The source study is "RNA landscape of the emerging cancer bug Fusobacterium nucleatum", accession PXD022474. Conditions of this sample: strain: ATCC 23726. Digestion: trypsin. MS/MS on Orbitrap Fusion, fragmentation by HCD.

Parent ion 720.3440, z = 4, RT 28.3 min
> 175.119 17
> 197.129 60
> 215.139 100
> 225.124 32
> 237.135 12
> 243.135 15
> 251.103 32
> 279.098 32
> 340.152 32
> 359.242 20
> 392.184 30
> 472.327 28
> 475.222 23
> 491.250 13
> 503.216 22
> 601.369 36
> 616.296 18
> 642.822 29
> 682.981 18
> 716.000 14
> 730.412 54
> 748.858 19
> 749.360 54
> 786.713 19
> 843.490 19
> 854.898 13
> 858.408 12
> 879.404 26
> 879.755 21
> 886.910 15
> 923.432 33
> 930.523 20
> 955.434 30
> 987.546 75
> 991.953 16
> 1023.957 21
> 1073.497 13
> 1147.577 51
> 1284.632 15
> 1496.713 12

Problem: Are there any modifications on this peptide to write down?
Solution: Yes - oxidation on M10 and carbamidomethylation on C15.

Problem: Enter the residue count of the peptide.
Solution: Its length is 24 residues.

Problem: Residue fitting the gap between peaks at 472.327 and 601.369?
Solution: Gap 129.042: glutamate (E), residue mass 129.043.

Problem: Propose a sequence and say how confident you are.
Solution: ELDYLVVHHM[+15.9949]EPDHC[+57.0215]GSIEELALR (very high)

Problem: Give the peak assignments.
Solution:
175.119	y_1
215.139	a_2
225.124	b_2-H2O
237.135	int. VH
243.135	b_2
251.103	int. DY-CO
279.098	int. DY
340.152	b_3-H2O
359.242	y_3
392.184	int. LDY
472.327	y_4
491.250	int. DYLV
503.216	b_4-H2O
601.369	y_5
616.296	b_5-H2O
642.822	y_11²⁺
682.981	y_17³⁺
716.000	y_18³⁺
730.412	y_6
748.858	y_13²⁺
786.713	y_20³⁺
843.490	y_7
854.898	y_15-CH4SO²⁺
879.404	y_22³⁺
886.910	y_15²⁺
923.432	y_16-CH4SO²⁺
930.523	y_8
955.434	y_16²⁺
987.546	y_9
1023.957	y_17²⁺
1073.497	y_18²⁺
1147.577	y_10
1284.632	y_11
1496.713	y_13

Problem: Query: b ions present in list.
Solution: b2.

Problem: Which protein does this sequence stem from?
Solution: Metallo-beta-lactamase domain protein (HMPREF0397_1186, D5RDA1), residues 72 to 95.